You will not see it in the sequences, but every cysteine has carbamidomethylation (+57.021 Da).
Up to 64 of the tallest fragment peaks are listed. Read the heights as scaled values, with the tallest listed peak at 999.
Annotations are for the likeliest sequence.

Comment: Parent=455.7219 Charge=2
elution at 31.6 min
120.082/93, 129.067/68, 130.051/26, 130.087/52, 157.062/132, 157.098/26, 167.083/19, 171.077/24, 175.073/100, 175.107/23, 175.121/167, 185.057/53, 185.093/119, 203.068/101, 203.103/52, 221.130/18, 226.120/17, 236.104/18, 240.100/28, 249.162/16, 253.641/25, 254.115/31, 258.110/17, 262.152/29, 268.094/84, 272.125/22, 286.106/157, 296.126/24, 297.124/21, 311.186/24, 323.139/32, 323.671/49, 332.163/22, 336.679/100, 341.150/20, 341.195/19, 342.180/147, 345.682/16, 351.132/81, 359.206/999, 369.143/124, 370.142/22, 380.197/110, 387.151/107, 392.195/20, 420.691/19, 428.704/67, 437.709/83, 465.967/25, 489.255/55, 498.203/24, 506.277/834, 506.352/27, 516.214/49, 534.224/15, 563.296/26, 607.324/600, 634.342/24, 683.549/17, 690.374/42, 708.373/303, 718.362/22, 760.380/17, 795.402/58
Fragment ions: y1 at 175.121 | y2 at 262.152 | y4 at 506.277 | y4 2+ at 253.641 | y5 at 607.324 | y6 at 708.373 | y7 at 795.402 | b2 at 203.068 | y4-NH3 at 489.255 | y6-H2O at 690.374 | y6-H2O 2+ at 345.682 | b2-H2O at 185.057 | b3-H2O at 286.106 | b4-H2O at 387.151 | a2 at 175.073 | internal-TT-CO at 175.107 | internal-TT-H2O at 185.093 | internal-TT at 203.103 | internal-IMS at 332.163
Candidates:
1. N(deam)STTIMSR | 99%
Modifications: deamidation on N1
Molecular formula: C35H63N11O15S
Calculated monoisotopic mass: 909.4226 Da
Bonds covered: 6 of 7
From protein: PABIR family member 2 (PABIR2, Q7Z309)
Residues whose order the peaks leave open: I5-M6

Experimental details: Derived from Homo sapiens. Peptides were produced with trypsin as the protease. The experiment used HCD for fragmentation.